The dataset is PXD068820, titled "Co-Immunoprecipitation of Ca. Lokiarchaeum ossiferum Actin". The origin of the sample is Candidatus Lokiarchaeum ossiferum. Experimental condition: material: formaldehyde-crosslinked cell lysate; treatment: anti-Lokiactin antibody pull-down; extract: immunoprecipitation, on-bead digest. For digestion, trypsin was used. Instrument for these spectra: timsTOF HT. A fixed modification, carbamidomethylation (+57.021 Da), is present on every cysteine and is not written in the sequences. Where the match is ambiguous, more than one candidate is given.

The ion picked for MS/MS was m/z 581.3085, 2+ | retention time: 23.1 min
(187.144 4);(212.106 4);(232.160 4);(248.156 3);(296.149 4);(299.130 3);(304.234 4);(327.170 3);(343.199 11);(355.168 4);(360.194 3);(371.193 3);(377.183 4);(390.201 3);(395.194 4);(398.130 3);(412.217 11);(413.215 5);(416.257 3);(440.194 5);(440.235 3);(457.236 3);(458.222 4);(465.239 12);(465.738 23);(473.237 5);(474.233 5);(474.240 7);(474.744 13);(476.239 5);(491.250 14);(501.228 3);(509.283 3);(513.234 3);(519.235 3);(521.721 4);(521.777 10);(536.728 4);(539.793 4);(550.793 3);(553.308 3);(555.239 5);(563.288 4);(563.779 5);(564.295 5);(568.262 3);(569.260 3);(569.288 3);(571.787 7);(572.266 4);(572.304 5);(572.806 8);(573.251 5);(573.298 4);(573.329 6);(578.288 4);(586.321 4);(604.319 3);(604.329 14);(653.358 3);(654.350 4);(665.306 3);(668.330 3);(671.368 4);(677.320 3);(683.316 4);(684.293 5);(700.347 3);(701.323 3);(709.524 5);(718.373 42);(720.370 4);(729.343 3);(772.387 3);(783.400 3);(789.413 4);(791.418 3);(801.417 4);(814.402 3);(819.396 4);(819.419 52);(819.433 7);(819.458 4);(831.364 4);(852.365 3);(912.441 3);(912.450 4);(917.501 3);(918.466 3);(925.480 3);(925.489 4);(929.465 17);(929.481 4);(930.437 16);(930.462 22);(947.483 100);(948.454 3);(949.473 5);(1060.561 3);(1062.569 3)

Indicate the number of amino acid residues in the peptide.
It has 10 residues.

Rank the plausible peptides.
TIQTNIQDTK
Confidence: high
Other possibilities: nothing close

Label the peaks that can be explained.
ion	m/z
y8+	947.483
y7+	819.419
y6+	718.373
y8-NH3++	465.738
y8-NH3+	930.462
y8-H2O+	929.465
y4+	491.250
y5+	604.329
y8-H2O++	465.239
b3+	343.199
y9-H2O++	521.777
prec-NH3++	572.806
y8++	474.240
y4-H2O+	473.237
prec-H2O++	572.304
y7-H2O+	801.417
a2+	187.144
internal IQDT	458.222
b6+	671.368
b6-NH3+	654.350
y5-H2O+	586.321
b6-H2O+	653.358
internal IQTN	457.236
y9+	1060.561
y2+	248.156

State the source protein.
Transcription regulator TrmB N-terminal domain-containing protein (NEF87_001274, A0ABY6HQY6), residues 858 to 867.

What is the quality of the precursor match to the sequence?
Error in ppm: -1.1 (calculated m/z 581.3091).

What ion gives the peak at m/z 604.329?
At m/z 604.329 the ion is y5+, which denotes the last 5 residues (IQDTK), charge 1+.

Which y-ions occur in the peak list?
y2, y4, y5, y6, y7, y8 and y9.